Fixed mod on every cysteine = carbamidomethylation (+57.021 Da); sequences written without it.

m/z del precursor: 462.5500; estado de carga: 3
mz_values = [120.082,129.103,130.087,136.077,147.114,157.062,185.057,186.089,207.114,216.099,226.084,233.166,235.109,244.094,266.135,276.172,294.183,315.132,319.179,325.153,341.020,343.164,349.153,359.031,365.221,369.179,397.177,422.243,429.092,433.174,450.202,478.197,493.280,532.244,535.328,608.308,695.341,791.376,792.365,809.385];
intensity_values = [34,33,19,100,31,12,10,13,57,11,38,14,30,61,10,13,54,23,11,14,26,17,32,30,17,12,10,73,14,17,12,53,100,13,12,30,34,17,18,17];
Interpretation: YANEVNSDAGAFK (secure)
Modified residues: none
Molecular formula: C60H88N16O22
Monoisotopic mass: 1384.6259 Da
Precursor error: +1.6 ppm
Bonds covered: 11 of 12
Source protein: Signal recognition particle subunit SRP68 (SRP68, Q9UHB9)
Position in protein: 492-504
Protein's organism: Homo sapiens
Precursor neutral mass: 1384.628 Da
Fragment matches: 493.280 = y5, 136.077 = immonium Y, 422.243 = y4, 244.094 = NE internal, 207.114 = a2, 294.183 = y2, 478.197 = b4, 226.084 = NE-H2O internal, 120.082 = immonium F, 695.341 = y7, 129.103 = y1-H2O, 349.153 = b3, 147.114 = y1, 235.109 = b2, 608.308 = y6, 315.132 = ANE internal, 130.087 = y1-NH3, 792.365 = y8-NH3, 791.376 = y8-H2O, 365.221 = y3, 343.164 = NEV internal, 809.385 = y8, 325.153 = NEV-H2O internal, 276.172 = y2-H2O, 186.089 = AN internal, 450.202 = a4, 216.099 = NE-CO internal

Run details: This one is from Homo sapiens. Digestion was done with trypsin. Fragmentation type: HCD.